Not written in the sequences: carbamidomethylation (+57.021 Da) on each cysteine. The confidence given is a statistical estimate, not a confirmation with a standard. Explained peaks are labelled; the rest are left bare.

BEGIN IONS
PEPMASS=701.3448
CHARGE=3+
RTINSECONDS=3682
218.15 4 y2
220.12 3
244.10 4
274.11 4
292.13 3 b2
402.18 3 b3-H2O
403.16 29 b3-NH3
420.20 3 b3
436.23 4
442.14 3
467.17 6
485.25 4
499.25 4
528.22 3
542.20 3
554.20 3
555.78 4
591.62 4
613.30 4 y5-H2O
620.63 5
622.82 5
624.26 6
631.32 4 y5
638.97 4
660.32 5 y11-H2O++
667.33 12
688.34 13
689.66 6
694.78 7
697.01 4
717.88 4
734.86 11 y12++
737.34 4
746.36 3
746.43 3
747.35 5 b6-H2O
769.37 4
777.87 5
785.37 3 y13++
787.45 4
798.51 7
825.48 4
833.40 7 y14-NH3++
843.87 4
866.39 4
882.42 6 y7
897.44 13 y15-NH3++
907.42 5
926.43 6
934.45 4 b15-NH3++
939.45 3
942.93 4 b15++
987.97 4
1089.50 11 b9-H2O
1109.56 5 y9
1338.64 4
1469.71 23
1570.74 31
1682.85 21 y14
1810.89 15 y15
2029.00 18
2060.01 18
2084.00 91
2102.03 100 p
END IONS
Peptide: QYQITMLDNLHNFHEAK
P(correct): 99%
Modified residues: none
Formula: C93H140N26O28S
Monoisotopic mass: 2101.0051 Da
Precursor error: +3.5 ppm
Backbone bonds with an ion: 8 of 16

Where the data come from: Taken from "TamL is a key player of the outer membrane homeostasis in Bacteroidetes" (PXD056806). Sample origin: Flavobacterium johnsoniae. Proteins were cut into peptides with trypsin. The instrument used was timsTOF Pro.